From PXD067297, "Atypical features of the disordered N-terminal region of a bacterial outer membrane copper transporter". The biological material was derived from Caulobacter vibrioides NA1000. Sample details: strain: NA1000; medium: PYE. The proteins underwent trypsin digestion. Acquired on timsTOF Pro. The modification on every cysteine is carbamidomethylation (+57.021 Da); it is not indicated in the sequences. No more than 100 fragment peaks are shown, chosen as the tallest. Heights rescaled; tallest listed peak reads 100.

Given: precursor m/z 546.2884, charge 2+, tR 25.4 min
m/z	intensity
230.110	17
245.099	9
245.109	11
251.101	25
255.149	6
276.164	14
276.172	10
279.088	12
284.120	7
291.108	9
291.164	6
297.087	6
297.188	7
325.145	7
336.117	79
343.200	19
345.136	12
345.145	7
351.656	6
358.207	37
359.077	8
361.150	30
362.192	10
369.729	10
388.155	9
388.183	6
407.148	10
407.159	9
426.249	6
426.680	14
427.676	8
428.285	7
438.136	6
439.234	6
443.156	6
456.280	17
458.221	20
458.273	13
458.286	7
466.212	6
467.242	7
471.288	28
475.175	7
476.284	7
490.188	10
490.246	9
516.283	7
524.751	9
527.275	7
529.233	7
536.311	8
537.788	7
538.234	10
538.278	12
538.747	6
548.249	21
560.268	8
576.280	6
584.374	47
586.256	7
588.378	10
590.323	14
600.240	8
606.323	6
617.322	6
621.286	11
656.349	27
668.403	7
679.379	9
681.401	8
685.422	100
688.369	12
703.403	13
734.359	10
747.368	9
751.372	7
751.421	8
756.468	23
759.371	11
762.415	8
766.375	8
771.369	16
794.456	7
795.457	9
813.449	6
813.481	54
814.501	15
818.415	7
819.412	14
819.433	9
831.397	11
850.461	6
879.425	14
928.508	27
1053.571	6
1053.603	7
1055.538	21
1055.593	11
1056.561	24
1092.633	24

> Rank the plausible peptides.
YDGATLIKPN
Probability: 0.99

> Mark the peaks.
230.110 y2 | 358.207 y3 | 471.288 y4 | 584.374 y5 | 685.422 y6 | 756.468 y7 | 813.481 y8 | 928.508 y9 | 336.117 b3 | 407.159 b4 | 621.286 b6 | 734.359 b7 | 668.403 y6-NH3 | 369.729 y7-H2O^2+ | 795.457 y8-H2O | 490.188 b5-H2O | 251.101 a2 | 345.136 internal DGAT